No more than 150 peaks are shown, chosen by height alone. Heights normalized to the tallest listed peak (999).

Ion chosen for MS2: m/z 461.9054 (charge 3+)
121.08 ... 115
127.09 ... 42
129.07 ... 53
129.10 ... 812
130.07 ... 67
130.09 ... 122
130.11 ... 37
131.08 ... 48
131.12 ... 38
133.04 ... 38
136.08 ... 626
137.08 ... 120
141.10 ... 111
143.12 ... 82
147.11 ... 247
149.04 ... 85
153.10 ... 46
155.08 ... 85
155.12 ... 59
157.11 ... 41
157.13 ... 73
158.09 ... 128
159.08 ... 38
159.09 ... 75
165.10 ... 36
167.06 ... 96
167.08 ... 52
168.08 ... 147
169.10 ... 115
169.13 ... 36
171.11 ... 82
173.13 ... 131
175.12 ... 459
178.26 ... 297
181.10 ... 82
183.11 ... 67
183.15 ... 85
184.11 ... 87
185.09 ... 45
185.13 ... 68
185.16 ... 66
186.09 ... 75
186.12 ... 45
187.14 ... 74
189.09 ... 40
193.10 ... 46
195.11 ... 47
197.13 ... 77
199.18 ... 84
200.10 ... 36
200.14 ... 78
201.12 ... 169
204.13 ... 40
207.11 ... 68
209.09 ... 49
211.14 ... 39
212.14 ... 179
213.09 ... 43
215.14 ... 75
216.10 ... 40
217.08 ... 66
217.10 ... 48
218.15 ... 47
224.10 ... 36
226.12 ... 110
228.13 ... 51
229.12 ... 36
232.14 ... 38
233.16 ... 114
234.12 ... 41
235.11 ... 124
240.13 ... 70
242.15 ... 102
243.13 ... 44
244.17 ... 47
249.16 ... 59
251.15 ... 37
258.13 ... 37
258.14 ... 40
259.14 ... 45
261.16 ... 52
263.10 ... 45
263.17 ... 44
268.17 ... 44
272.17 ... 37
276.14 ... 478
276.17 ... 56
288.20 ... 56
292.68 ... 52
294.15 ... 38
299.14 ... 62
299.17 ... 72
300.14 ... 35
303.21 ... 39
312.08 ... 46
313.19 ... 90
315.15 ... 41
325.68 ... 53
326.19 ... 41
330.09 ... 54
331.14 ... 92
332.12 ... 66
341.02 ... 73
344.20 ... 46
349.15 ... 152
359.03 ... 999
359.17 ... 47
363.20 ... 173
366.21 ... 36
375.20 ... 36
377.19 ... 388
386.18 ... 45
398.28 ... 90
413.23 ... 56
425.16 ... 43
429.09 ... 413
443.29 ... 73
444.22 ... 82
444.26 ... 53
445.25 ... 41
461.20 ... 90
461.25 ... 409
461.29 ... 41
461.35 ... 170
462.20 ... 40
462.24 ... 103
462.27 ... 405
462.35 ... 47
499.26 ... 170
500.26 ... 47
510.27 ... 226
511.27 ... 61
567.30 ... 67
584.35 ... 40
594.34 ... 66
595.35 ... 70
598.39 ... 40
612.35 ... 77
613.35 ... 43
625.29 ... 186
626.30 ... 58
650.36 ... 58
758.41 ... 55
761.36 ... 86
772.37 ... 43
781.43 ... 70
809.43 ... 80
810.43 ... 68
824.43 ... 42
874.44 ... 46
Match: INRDLFDFSTR
ID confidence: 0.99
PTMs: none | Molecular formula: C61H94N18O19 | Calculated mass: 1382.6943 Da | Error: +0.1 ppm | Explained intensity: 14% | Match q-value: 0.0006 | From protein: WD repeat-containing protein 18 (WDR18, Q9BV38) | Residues: 415-425 | Protein's organism: Homo sapiens | Measured neutral mass: 1382.694 Da | Stretches of unproven order: I1-N2, R3-D4
Peak assignments:
| m/z | ion |
|---|---|
| 157.11 | y1-H2O |
| 158.09 | y1-NH3 |
| 175.12 | y1 |
| 184.11 | b3-NH3(2+) |
| 200.14 | a2 |
| 228.13 | b2 |
| 259.14 | y2-NH3 |
| 276.17 | y2 |
| 363.20 | y3 |
| 499.26 | b4 |
| 500.26 | b4 iso1 |
| 510.27 | y4 |
| 511.27 | y4 iso1 |
| 584.35 | a5 |
| 612.35 | b5 |
| 613.35 | b5 iso1 |
| 625.29 | y5 |
| 626.30 | y5 iso1 |
| 772.37 | y6 |
| 874.44 | b7 |

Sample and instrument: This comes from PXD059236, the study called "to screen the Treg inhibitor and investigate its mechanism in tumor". The sample was obtained from Homo sapiens. Experimental condition: strain: HEK293T expressing RUNX1-Clu-Myc; genotype: overexpression of RUNX1-Clu-Myc; treatment: MG132 then Lanatoside C; dose: MG132 5 µM; time: MG132 1 h, then Lanatoside C 6 h. For digestion, trypsin was used. Measured on Orbitrap Fusion Lumos (HCD).